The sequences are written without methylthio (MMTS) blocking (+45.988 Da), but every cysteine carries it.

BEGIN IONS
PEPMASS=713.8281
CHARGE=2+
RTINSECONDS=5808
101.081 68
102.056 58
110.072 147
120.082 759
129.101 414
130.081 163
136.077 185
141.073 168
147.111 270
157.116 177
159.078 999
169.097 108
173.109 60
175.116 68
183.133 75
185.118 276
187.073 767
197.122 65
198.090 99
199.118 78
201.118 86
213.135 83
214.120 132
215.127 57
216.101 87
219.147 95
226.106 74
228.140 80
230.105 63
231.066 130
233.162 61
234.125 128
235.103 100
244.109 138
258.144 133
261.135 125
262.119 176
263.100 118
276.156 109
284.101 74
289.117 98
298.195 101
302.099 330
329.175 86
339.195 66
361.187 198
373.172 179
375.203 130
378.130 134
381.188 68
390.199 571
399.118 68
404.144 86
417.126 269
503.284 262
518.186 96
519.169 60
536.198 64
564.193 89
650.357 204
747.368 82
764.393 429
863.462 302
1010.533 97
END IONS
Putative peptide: DADDFVNFINEK
Chance of being right: 99%
Alternatives: nothing close
Elemental formula: C63H91N15O23
Calculated monoisotopic mass: 1425.6412 Da
Mass error: +0.3 ppm
Share of listed intensity explained: 66%
Bond coverage: 10 of 11
Organism: Solanum tuberosum
Observed mass: 1425.642 Da
Peak annotations: 159.078 (a2), 187.073 (b2), 120.082 (imm. F), 390.199 (y3), 764.393 (y6), 129.101 (y1-H2O), 302.099 (b3), 863.462 (y7), 147.111 (y1), 417.126 (b4), 503.284 (y4), 650.357 (y5), 361.187 (int. FVN), 373.172 (y3-NH3), 262.119 (int. NF), 378.130 (int. DDF), 258.144 (y2-H2O), 214.120 (int. VN), 375.203 (int. NFI), 234.125 (int. NF-CO), 276.156 (y2), 1010.533 (y8), 564.193 (b5), 747.368 (y6-NH3), 399.118 (b4-H2O), 536.198 (a5), 102.056 (imm. E)

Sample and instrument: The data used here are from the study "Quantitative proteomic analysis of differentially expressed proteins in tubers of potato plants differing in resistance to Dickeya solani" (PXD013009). In terms of species, the sample is from Solanum tuberosum. The study compares tuber proteomes of potato cultivars and diploid Solanum hybrid clones that are highly resistant or susceptible to the soft-rot bacterium Dickeya solani. Tubers were wounded and inoculated with bacteria, mock-inoculated with water, or left intact, and sampled 8 hours later for label-free proteomics. Lyophilized tuber tissue solubilized in ammonium bicarbonate/SDS, acetone precipitated, Lys-C and trypsin digested; nanoACQUITY BEH C18 nano-LC (5-35% acetonitrile, 180 min) coupled to Q Exactive, data-dependent MS/MS. Recorded for this sample: material: tuber tissue. Proteins were proteolysed with trypsin. Which instrument? Q Exactive.